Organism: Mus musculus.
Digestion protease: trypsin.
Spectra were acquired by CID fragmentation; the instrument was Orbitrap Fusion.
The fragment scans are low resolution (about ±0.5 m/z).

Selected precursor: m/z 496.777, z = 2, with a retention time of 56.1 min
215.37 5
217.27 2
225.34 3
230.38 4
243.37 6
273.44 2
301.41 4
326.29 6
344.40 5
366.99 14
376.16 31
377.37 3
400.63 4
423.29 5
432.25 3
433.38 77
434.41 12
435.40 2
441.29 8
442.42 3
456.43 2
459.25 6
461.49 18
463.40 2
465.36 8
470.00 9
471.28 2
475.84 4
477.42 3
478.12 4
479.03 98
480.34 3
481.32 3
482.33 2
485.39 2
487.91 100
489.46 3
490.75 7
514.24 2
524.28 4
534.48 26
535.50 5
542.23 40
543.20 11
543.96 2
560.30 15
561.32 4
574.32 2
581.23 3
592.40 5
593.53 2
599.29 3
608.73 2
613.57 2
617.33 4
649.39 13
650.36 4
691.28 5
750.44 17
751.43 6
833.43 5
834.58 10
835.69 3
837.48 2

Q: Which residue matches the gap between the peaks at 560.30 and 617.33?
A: The distance between the peaks is 57.03, which fits the residue mass of glycine (G), 57.02.

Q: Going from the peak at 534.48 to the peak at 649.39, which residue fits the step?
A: Observed 114.91, residue mass 115.03, matched to aspartate (D).

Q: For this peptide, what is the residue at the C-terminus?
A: Lysine (K).

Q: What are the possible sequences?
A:
* ELTDTGK[TMT6plex] (99%)

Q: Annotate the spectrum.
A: 433.38 y2; 534.48 y3; 649.39 y4; 750.44 y5; 459.25 b4; 560.30 b5; 617.33 b6; 366.99 y5-18^2; 326.29 b3-18; 441.29 b4-18; 542.23 b5-18; 599.29 b6-18; 376.16 y1 or y5^2; 487.91 p-18^2; 434.41 y2 13C; 442.42 b4-18 13C; 535.50 y3 13C; 543.20 b5-18 13C; 561.32 b5 13C; 650.36 y4 13C; 751.43 y5 13C

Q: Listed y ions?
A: y2, y3, y4 and y5.